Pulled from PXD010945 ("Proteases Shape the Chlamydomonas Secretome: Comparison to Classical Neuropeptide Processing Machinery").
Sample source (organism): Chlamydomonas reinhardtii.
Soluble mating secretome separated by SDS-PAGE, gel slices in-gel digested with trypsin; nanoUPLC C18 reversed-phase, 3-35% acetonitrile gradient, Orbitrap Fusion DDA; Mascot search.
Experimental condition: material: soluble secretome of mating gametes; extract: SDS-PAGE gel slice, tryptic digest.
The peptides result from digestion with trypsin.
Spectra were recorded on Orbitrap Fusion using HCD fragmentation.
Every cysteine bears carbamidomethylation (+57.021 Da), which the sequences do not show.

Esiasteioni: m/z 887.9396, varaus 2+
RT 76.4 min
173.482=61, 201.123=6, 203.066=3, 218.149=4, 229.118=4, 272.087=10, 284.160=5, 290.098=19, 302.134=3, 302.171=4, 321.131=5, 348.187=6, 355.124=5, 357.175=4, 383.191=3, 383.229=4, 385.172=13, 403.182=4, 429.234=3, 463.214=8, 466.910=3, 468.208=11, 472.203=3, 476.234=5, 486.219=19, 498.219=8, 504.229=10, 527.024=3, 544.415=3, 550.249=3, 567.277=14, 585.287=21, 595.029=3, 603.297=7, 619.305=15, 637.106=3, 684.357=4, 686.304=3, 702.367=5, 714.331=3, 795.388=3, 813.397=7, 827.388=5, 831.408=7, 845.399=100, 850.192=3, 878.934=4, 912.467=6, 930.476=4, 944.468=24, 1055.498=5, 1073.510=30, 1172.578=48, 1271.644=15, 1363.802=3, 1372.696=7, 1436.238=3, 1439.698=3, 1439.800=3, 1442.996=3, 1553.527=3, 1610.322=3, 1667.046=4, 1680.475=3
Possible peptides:
* SDSLTVVEVPEGVDSNK	confident, 99%
Modifications: none | Elemental formula: C74H123N19O31 | Calculated mass: 1773.8632 Da | Precursor mass error: +0.8 ppm | Explained intensity: 72% | Bonds covered: 11 of 16 | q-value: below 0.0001 | Measured neutral mass: 1773.865 Da
Identified fragments:
173.482=61 [unassigned], 201.123=6 [internal-SL], 203.066=3 [b2], 218.149=4 [unassigned], 229.118=4 [internal-VE], 272.087=10 [b3-H2O], 284.160=5 [internal-SLT-H2O], 290.098=19 [b3], 302.134=3 [internal-VDS], 302.171=4 [internal-SLT], 321.131=5 [unassigned], 348.187=6 [y3], 355.124=5 [unassigned], 357.175=4 [unassigned], 383.191=3 [internal-VPEG], 383.229=4 [unassigned], 385.172=13 [b4-H2O], 403.182=4 [b4], 429.234=3 [internal-TVVE], 463.214=8 [y4], 466.910=3 [unassigned], 468.208=11 [unassigned], 472.203=3 [unassigned], 476.234=5 [a5], 486.219=19 [b5-H2O], 498.219=8 [internal-PEGVD], 504.229=10 [b5], 527.024=3 [unassigned], 544.415=3 [unassigned], 550.249=3 [unassigned], 567.277=14 [unassigned], 585.287=21 [b6-H2O], 595.029=3 [unassigned], 603.297=7 [b6], 619.305=15 [y6], 637.106=3 [unassigned], 684.357=4 [b7-H2O], 686.304=3 [unassigned], 702.367=5 [b7], 714.331=3 [unassigned], 795.388=3 [unassigned], 813.397=7 [b8-H2O], 827.388=5 [y8-H2O], 831.408=7 [b8], 845.399=100 [y8], 850.192=3 [unassigned], 878.934=4 [precursor-H2O²⁺], 912.467=6 [b9-H2O], 930.476=4 [b9], 944.468=24 [y9], 1055.498=5 [y10-H2O], 1073.510=30 [y10], 1172.578=48 [y11], 1271.644=15 [y12], 1363.802=3 [unassigned], 1372.696=7 [y13], 1436.238=3 [unassigned], 1439.698=3 [unassigned], 1439.800=3 [unassigned], 1442.996=3 [unassigned], 1553.527=3 [unassigned], 1610.322=3 [unassigned], 1667.046=4 [unassigned], 1680.475=3 [unassigned]